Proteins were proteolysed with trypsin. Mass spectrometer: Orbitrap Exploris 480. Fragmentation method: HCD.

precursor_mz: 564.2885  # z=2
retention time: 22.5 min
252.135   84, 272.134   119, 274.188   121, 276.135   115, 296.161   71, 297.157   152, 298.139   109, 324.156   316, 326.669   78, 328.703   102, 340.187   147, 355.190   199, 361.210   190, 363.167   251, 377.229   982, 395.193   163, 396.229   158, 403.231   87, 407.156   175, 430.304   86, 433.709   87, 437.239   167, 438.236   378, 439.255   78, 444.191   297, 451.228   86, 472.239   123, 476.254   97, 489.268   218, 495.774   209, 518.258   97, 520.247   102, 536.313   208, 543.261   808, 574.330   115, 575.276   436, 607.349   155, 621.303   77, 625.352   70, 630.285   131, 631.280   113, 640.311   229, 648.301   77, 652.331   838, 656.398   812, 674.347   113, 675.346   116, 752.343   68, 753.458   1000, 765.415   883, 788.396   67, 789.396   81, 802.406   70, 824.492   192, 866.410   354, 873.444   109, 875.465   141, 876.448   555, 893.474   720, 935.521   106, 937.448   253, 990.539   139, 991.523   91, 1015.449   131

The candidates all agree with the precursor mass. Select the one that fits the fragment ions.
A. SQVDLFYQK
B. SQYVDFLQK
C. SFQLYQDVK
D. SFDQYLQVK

C, namely SFQLYQDVK.

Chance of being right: 0.99
Annotation: y6 at 765.415; y5 at 652.331; y7 at 893.474; y7-NH3 at 876.448; y7-H2O++ at 438.236; b3 at 363.167; y4 at 489.268; y3 at 361.210; internal-YQD at 407.156; y7-H2O at 875.465; y4-NH3 at 472.239; b4 at 476.254; y5++ at 326.669; b5-H2O at 621.303